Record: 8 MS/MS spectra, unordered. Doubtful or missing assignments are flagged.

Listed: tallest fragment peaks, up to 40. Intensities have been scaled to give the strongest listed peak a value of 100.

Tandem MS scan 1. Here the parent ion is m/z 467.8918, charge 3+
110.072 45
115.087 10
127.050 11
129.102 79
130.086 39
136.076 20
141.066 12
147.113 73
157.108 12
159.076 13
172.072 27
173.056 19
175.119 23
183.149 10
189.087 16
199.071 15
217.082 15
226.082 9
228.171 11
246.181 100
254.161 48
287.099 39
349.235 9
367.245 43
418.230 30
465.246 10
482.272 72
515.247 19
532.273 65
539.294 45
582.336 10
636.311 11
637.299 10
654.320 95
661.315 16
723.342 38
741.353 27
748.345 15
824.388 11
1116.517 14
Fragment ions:
147.113  y1 +K
246.181  y2 +V
418.230  y4 +GD
532.273  y5 +N
661.315  y6 +E
748.345  y7 +S
254.161  b2 +RP
367.245  b3 +L
482.272  b4 +D
539.294  b5 +G
654.320  b6 +D
741.353  b7 +S
129.102  y1-H2O
130.086  y1-NH3
228.171  y2-H2O
515.247  y5-NH3
349.235  b3-H2O
175.119  b3-H2O^2+
465.246  b4-NH3
636.311  b6-H2O
637.299  b6-NH3
723.342  b7-H2O
172.072  int NG
173.056  int DG
189.087  int SE-CO
199.071  int SE-H2O
217.082  int SE
287.099  int NGD
Rank 1: RPLDGDSENGDVK - 0.99
Bond coverage: 10 of 12
Precursor neutral mass: 1400.654 Da

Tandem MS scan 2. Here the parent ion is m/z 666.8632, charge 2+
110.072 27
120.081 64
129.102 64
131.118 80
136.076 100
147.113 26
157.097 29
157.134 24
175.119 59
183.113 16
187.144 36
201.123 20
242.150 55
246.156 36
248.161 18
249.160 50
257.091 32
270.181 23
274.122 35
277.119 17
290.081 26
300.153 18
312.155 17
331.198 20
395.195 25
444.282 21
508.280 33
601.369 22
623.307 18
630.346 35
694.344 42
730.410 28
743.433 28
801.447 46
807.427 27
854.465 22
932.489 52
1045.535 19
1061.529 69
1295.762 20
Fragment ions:
147.113  y1 +K
248.161  y2 +T
395.195  y3 +M[Oxidation]
508.280  y4 +L
623.307  y5 +D
694.344  y6 +A
807.427  y7 +I
157.097  b2 +GV
270.181  b3 +L
331.198  y3-CH4SO
444.282  y4-CH4SO
630.346  y6-CH4SO
743.433  y7-CH4SO
1045.535  y9-H2O
129.102  a2
300.153  int IAD
Rank 1: GVLQQIADLM[Oxidation]TK - 0.99
Bond coverage: 9 of 11
Precursor neutral mass: 1331.712 Da

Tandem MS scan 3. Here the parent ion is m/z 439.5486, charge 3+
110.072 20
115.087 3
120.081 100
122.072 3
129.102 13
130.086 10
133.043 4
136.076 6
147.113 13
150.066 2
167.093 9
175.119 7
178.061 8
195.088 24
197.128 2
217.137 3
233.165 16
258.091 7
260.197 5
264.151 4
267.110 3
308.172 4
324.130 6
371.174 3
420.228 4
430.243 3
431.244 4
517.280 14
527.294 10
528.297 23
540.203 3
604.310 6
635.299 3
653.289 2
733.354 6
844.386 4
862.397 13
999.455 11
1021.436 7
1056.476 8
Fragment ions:
147.113  y1 +K
260.197  y2 +L
420.228  y3 +C[Carbamidomethyl]
517.280  y4 +P
604.310  y5 +S
733.354  y6 +E
862.397  y7 +E
999.455  y8 +H
1056.476  y9 +G
129.102  y1-H2O
130.086  y1-NH3
844.386  y7-H2O
233.165  a2
167.093  int GH-CO
195.088  int GH
258.091  int PC[Carbamidomethyl]
267.110  int HE
308.172  int IGH
324.130  int GHE
371.174  int PC[Carbamidomethyl]L
110.072  imm H
120.081  imm F
133.043  imm C(cam)
Rank 1: FIGHEESPC[Carbamidomethyl]LK - 0.99
Bond coverage: 9 of 10
Precursor neutral mass: 1315.624 Da

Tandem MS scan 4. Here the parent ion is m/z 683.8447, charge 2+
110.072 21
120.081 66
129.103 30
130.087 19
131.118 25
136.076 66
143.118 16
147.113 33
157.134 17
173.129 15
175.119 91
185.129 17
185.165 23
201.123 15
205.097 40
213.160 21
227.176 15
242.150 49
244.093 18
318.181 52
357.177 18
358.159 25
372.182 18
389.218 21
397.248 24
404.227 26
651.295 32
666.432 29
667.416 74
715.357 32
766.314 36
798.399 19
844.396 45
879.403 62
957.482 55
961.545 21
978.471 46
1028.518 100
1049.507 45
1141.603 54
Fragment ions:
147.113  y1 +K
404.227  y3 +WA
651.295  y5 +C[Carbamidomethyl]S
766.314  y6 +D
879.403  y7 +I
978.471  y8 +V
1049.507  y9 +A
205.097  b2 +FG
318.181  b3 +L
389.218  b4 +A
129.103  y1-H2O
130.087  y1-NH3
201.123  y2-NH3
242.150  int GLA
120.081  imm F
Rank 1: FGLAVIDC[Carbamidomethyl]SWAK - 0.99
Bond coverage: 8 of 11
Precursor neutral mass: 1365.675 Da

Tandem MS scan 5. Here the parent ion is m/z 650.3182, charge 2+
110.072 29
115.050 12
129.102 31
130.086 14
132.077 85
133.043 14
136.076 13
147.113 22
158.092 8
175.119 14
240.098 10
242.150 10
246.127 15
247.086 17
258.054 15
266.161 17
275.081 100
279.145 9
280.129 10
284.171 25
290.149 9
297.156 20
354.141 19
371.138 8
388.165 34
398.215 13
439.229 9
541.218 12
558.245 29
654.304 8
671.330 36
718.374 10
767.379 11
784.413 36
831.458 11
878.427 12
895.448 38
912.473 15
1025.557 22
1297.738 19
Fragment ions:
147.113  y1 +K
284.171  y2 +H
398.215  y3 +N
558.245  y4 +C[Carbamidomethyl]
671.330  y5 +L
784.413  y6 +L
912.473  y7 +Q
1025.557  y8 +L
275.081  b2 +NC[Carbamidomethyl]
388.165  b3 +L
129.102  y1-H2O
130.086  y1-NH3
266.161  y2-H2O
541.218  y4-NH3
654.304  y5-NH3
895.448  y7-NH3
258.054  b2-NH3
371.138  b3-NH3
247.086  a2
242.150  int LQ
110.072  imm H
133.043  imm C(cam)
Rank 1: NC[Carbamidomethyl]LQLLC[Carbamidomethyl]NHK - 0.99
Bond coverage: 8 of 9
Precursor neutral mass: 1298.622 Da

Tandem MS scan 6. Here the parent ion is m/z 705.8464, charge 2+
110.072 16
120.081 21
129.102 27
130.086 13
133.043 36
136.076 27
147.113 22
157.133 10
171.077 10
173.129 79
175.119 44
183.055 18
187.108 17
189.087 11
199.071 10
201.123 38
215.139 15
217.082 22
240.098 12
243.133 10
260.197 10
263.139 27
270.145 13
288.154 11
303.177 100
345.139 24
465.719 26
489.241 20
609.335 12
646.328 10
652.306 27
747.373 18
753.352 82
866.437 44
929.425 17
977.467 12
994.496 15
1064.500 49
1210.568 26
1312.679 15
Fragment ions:
175.119  y1 +R
303.177  y2 +Q
489.241  y4 +AD
652.306  y5 +Y
753.352  y6 +T
866.437  y7 +I
994.496  y8 +Q
1210.568  y10 +SE
201.123  b2 +SL
288.154  b3 +S
977.467  y8-NH3
270.145  b3-H2O
173.129  a2
189.087  int SE-CO
199.071  int SE-H2O
215.139  int IT
217.082  int SE
345.139  int SEQ
136.076  imm Y
Rank 1: SLSEQITYADQR - 0.99
Bond coverage: 9 of 11
Precursor neutral mass: 1409.678 Da

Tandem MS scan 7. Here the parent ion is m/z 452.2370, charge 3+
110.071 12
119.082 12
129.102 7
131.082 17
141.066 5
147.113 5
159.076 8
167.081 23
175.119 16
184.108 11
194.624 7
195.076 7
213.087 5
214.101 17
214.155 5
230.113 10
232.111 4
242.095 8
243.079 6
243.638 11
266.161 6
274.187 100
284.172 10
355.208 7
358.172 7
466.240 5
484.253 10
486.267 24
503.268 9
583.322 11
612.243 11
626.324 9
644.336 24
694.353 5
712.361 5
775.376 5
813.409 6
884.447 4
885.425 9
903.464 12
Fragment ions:
147.113  y1 +K
284.172  y2 +H
355.208  y3 +A
484.253  y4 +E
583.322  y5 +V
712.361  y6 +E
813.409  y7 +T
884.447  y8 +A
230.113  b2 +TQ
358.172  b3 +Q
129.102  y1-H2O
266.161  y2-H2O
466.240  y4-H2O
694.353  y6-H2O
213.087  b2-NH3
110.071  imm H
Rank 1: TQQLATEVEAHK - 0.99
Bond coverage: 10 of 11
Precursor neutral mass: 1353.689 Da

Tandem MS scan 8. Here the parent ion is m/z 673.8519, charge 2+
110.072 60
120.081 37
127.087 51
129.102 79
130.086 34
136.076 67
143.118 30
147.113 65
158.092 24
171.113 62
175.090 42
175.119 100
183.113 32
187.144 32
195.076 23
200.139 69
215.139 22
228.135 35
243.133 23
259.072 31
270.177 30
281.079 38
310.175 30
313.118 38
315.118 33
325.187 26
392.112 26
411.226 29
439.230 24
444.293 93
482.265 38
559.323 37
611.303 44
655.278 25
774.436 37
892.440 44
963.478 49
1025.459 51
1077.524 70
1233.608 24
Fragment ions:
147.113  y1 +K
774.436  y7
129.102  y1-H2O
130.086  y1-NH3
175.090  a2
Rank 1: AMQEITNAVELK - 0.30 / AMQEITNAVEIK - 0.30 / something else - 0.40
Precursor neutral mass: 1345.689 Da

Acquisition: Organisms in this study: Spodoptera frugiperda and Trichoplusia ni. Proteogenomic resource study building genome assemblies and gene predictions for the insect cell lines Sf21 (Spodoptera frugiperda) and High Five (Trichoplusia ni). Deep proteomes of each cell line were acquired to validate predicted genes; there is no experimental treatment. Digestion was done with trypsin. Charge deconvolution was applied to those fragments whose charge was readable.